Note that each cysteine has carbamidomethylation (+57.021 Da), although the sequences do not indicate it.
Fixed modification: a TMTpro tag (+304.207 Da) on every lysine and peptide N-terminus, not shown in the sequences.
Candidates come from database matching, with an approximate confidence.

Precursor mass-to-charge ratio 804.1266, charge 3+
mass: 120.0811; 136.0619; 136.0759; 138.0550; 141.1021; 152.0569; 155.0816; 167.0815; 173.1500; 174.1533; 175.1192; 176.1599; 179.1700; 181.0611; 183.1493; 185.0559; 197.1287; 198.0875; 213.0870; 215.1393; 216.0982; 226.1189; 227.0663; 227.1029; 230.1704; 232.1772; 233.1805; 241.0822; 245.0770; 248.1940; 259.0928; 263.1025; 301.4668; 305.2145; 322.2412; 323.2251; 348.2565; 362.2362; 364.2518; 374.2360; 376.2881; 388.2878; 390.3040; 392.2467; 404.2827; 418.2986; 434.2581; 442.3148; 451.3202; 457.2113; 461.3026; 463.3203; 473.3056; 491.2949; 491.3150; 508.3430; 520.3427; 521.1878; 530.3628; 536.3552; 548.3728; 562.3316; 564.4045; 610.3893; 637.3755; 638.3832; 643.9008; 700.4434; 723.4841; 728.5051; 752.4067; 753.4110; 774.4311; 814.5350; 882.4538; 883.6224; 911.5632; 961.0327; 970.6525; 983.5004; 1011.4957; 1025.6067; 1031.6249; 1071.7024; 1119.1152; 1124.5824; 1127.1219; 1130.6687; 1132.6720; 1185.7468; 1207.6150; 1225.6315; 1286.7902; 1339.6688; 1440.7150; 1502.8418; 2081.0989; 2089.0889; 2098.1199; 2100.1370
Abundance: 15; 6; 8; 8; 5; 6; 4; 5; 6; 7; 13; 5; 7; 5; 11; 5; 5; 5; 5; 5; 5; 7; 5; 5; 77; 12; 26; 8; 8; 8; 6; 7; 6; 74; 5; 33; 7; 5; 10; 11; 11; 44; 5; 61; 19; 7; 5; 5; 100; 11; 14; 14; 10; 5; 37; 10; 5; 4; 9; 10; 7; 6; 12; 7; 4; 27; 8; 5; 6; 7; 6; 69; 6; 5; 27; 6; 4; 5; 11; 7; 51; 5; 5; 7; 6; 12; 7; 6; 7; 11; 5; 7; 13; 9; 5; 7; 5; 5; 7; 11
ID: SVFDEELTNTSKK
Posterior probability: 99%
Modifications: only the fixed ones
Molecular formula: C88[13C]21H179N19[15N]6O34
Theoretical neutral mass: 2409.3573 Da
Precursor mass error: +0.3 ppm
Share of listed intensity explained: 54%
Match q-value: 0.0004
Protein match: Probable ATP-dependent RNA helicase DDX27 (Ddx27, Q921N6)
Precursor neutral mass: 2409.358 Da
Order taken from the database: none
Explained peaks:
451.3202	y1
883.6224	y2
442.3148	y2(2+)
970.6525	y3
1071.7024	y4
536.3552	y4(2+)
1185.7468	y5
1286.7902	y6
643.9008	y6(2+)
700.4434	y7(2+)
392.2467	b1
491.3150	b2
638.3832	b3
753.4110	b4
882.4538	b5
1011.4957	b6
1124.5824	b7
1225.6315	b8
1339.6688	b9
1440.7150	b10
473.3056	b2-H2O
1207.6150	b8-H2O
364.2518	a1
463.3203	a2
610.3893	a3
983.5004	a6
197.1287	int. LT-H2O
198.0875	int. TN-H2O
215.1393	int. LT
216.0982	int. TN
227.0663	int. DE-H2O
241.0822	int. EE-H2O
245.0770	int. DE
259.0928	int. EE
263.1025	int. FD
520.3427	int. SK
521.1878	int. FDEE
120.0811	imm. F
305.2145	whole tag

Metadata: Sample origin: Mus musculus. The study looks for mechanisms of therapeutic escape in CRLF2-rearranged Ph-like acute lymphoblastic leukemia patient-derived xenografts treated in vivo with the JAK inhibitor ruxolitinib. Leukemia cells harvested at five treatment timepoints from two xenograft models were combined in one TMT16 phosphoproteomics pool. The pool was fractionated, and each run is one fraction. The sample: run type: fraction series; material: leukemia cells from xenograft; health: CRLF2-rearranged Ph-like B-cell acute lymphoblastic leukemia; treatment: ruxolitinib in vivo; extract: TiO2 phosphopeptide enrichment; mixed channels: ruxolitinib 0, 3, 7, 28, 56 days in two xenograft models; fraction: 19. The digestion used trypsin. Setup: Q Exactive HF, HCD.